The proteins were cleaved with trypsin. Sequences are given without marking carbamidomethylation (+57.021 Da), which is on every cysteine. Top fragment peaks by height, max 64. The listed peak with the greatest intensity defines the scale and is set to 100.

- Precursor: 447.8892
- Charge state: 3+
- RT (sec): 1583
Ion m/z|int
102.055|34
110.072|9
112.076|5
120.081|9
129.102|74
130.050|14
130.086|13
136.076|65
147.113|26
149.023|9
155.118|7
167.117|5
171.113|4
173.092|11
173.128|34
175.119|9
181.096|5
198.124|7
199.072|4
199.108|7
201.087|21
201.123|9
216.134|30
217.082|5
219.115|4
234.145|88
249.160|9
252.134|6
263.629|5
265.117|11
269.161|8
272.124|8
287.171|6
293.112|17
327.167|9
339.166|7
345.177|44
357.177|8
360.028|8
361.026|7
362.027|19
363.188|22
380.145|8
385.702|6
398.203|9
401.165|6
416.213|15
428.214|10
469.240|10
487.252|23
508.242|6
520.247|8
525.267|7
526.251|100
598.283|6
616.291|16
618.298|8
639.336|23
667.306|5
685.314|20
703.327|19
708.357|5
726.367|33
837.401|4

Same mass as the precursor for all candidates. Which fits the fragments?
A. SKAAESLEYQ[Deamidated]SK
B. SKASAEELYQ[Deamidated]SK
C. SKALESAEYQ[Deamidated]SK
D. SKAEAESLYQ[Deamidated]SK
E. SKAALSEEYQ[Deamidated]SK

D (SKAEAESLYQ[Deamidated]SK).

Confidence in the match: confident
Marked peaks: y(1) at 147.113; y(2) at 234.145; y(3) at 363.188; y(4) at 526.251; y(4) 2+ at 263.629; y(5) at 639.336; y(6) at 726.367; y(7) 2+ at 428.214; b(2) at 216.134; b(3) at 287.171; b(4) at 416.213; b(5) at 487.252; b(6) at 616.291; b(7) at 703.327; b(11) 2+ at 598.283; y(1)-H2O at 129.102; y(1)-NH3 at 130.086; y(3)-H2O at 345.177; y(3)-H2O 2+ at 173.092; y(4)-H2O at 508.242; y(6)-H2O at 708.357; y(7)-H2O at 837.401; b(2)-H2O at 198.124; b(2)-NH3 at 199.108; b(3)-H2O at 269.161; b(4)-H2O at 398.203; b(5)-H2O at 469.240; b(7)-H2O at 685.314; int. SL-CO at 173.128; int. ES-H2O at 199.072; int. AE at 201.087; int. SL at 201.123; int. ES at 217.082; int. YQ[Deamidated]-CO at 265.117; int. AEA at 272.124; int. YQ[Deamidated] at 293.112; int. YQ[Deamidated]S at 380.145; int. AEAE at 401.165; immonium E at 102.055; immonium Y at 136.076